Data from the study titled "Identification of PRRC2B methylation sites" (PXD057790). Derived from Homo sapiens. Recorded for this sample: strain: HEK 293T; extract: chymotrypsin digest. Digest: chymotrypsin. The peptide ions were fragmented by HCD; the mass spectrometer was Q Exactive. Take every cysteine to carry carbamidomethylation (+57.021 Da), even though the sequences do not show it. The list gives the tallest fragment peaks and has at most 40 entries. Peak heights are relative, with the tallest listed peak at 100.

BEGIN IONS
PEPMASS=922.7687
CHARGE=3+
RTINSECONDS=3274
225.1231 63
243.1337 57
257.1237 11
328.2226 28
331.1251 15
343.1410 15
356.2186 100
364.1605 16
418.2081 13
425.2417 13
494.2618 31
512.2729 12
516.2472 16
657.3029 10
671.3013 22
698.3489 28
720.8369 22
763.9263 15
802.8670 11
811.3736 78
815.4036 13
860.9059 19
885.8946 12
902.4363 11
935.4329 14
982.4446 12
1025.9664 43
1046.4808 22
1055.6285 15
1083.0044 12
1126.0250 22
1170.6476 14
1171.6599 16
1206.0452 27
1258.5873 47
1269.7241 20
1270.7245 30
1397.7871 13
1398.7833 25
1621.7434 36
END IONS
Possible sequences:
- (ac)-SLICSISNEVPEHPCVSPVSNHVY	90%
Formula: C119H184N32O40S2 | Calculated monoisotopic mass: 2765.2789 Da | Precursor mass error: +1.9 ppm | Explained intensity: 68% | Backbone bonds with an ion: 11 of 23 | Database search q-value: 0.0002 | Protein: Pre-mRNA-processing factor 19 (PRPF19, Q9UMS4) | Neutral mass: 2765.284 Da | Order taken from the database: S1-L2, S5-I6, N8-E9, P11-H13, P14-V16, P18-N21, H22-Y24
Fragment matches: 225.1231 b2-H2O, 243.1337 b2, 328.2226 a3, 331.1251 internal SNE, 356.2186 b3, 364.1605 internal PEH, 418.2081 y3, 516.2472 b4, 698.3489 b6-H2O, 802.8670 y14-NH3(2+), 811.3736 y14(2+), 815.4036 y7, 860.9059 y15(2+), 902.4363 y8, 982.4446 y17(2+), 1025.9664 y18(2+), 1046.4808 b9, 1126.0250 y20(2+), 1206.0452 y21(2+), 1258.5873 y11, 1621.7434 y14